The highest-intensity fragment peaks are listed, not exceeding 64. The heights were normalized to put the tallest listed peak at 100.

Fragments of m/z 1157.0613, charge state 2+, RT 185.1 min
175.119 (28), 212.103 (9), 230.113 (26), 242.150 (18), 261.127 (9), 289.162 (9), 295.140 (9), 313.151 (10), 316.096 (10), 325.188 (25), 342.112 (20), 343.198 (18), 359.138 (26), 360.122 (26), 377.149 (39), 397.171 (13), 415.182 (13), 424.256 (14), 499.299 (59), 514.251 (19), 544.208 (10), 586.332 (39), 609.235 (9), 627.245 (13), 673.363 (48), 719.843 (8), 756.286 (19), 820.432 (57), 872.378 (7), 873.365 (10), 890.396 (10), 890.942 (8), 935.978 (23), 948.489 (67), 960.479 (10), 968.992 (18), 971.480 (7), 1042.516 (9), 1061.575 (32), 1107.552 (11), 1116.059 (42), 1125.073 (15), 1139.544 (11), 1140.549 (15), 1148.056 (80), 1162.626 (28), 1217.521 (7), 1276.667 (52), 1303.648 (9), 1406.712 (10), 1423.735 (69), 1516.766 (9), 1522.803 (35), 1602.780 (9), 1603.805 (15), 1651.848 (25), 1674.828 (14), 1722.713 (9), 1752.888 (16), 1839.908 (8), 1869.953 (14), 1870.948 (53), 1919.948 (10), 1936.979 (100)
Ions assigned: y1 +R at 175.119, y2 +N at 289.162, y4 +PL at 499.299, y5 +S at 586.332, y6 +S at 673.363, y7 +F at 820.432, y8 +Q at 948.489, y9 +I at 1061.575, y10 +T at 1162.626, y11 +N at 1276.667, y12 +F at 1423.735, y13 +V at 1522.803, y14 +E at 1651.848, y15 +T at 1752.888, y17 +PS at 1936.979, y17(2+) at 968.992, y18(2+) +M[Oxidation] at 1042.516, b2 +QT at 230.113, b3 +M[Oxidation] at 377.149, b8 at 890.396, y12-NH3 at 1406.712, y17-NH3 at 1919.948, y17-NH3(2+) at 960.479, b2-H2O at 212.103, b3-CH4SO at 313.151, b3-H2O at 359.138, b3-NH3 at 360.122, b5-NH3 at 544.208, b8-H2O at 872.378, b8-NH3 at 873.365, precursor-H2O(2+) at 1148.056, internal IQ at 242.150, internal PLN at 325.188, internal TIQ at 343.198, internal PSTE at 415.182, internal PSTEV at 514.251
Peptide matches:
1. QTM[Oxidation]PSTEVFNTIQFSSPLNR - 0.99
Calculated mass: 2312.1107 Da
Matched intensity: 73%
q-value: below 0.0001
Protein: Rho GTPase activating protein at 15B, isoform C (RhoGAP15B, Q9VX92)
Protein's organism: Drosophila melanogaster
Order taken from the database: Q1-T2, P4-S5, P17-L18

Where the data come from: Source species: Drosophila melanogaster. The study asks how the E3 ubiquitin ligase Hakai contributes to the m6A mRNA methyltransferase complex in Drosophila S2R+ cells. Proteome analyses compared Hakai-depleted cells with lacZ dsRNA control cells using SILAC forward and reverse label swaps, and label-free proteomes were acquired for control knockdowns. Sample details: strain: S2R+; material: cells; genotype: control knockdown (lacZ dsRNA). Cleavage enzyme: trypsin. Instrument: Q Exactive Plus, HCD.